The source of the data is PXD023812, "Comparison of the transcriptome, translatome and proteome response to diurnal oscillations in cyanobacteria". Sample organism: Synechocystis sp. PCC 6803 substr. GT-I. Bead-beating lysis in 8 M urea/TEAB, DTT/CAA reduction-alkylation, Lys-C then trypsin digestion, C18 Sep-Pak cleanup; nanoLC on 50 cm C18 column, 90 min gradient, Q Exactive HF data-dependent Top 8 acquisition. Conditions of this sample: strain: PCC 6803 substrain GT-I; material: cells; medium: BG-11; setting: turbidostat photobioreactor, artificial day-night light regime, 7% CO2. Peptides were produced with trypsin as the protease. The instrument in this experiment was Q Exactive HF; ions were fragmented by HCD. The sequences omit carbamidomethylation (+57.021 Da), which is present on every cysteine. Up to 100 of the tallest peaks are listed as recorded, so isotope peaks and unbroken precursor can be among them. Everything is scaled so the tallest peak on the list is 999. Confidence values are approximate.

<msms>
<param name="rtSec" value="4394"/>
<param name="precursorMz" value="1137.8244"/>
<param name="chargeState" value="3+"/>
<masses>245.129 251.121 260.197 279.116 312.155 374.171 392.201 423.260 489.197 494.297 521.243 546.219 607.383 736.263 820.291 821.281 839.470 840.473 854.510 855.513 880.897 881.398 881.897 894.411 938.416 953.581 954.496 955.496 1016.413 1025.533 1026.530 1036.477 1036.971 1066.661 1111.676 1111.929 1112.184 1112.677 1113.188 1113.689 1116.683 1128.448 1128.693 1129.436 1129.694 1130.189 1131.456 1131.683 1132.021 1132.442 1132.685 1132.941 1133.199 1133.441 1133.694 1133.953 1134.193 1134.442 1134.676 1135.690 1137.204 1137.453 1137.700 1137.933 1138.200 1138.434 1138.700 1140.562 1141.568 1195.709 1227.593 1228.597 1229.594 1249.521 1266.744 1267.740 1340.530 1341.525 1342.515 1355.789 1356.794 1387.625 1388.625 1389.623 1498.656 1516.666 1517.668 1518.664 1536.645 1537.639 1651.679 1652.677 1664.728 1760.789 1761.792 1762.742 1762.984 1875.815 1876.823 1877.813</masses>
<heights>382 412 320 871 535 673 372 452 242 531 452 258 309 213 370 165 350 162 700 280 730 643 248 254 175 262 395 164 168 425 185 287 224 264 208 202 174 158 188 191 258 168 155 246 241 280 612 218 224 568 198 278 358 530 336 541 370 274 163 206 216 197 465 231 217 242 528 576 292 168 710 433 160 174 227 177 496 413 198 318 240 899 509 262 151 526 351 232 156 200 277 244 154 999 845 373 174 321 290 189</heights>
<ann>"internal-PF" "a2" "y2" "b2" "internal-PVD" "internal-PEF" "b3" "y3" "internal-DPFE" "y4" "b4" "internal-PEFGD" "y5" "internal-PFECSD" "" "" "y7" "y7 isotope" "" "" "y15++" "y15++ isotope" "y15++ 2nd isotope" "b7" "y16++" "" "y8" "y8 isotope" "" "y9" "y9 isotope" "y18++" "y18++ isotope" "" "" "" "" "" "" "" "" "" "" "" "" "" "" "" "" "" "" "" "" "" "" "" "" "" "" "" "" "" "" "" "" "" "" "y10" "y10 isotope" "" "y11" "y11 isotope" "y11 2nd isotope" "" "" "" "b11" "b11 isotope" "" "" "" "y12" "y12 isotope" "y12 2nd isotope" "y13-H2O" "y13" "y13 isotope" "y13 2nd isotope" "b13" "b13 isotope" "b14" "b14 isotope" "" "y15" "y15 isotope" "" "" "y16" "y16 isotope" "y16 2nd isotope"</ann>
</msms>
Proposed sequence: MFIEPEFGDNCPVDPFECSDADTMLAYLK 99%
Modified residues: only the fixed ones
Precursor error: +0.7 ppm
Intensity explained: 59%
Bond coverage: 18 of 28
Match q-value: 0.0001
Protein match: Peroxiredoxin sll1621 (sll1621, P73728)
Organism: Synechocystis sp.